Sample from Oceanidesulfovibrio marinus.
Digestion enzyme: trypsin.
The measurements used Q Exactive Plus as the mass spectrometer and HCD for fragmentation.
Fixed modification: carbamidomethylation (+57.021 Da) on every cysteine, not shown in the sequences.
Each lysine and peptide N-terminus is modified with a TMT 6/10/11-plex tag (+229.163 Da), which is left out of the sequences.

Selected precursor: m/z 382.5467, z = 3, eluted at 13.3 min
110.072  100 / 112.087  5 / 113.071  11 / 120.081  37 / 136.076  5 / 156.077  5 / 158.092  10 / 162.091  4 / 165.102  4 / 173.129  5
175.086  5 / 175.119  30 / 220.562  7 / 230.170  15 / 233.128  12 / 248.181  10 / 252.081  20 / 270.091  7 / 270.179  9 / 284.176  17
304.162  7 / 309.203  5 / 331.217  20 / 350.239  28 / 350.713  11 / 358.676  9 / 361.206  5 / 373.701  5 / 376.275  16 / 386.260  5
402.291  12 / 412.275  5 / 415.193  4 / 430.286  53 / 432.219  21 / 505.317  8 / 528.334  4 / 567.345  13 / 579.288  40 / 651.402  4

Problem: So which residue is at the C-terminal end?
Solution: R, arginine.

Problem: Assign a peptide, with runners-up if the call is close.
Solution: TVHFQER, probability 99%

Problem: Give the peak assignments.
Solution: 110.072 -> immonium H, 112.087 -> immonium R-NH3, 120.081 -> immonium F, 158.092 -> y1-NH3, 175.119 -> y1, 230.170 -> whole tag, 284.176 -> b3++, 304.162 -> y2, 331.217 -> b1, 358.676 -> y5++, 402.291 -> a2, 412.275 -> b2-H2O, 415.193 -> y3-NH3, 430.286 -> b2, 432.219 -> y3, 567.345 -> b3, 579.288 -> y4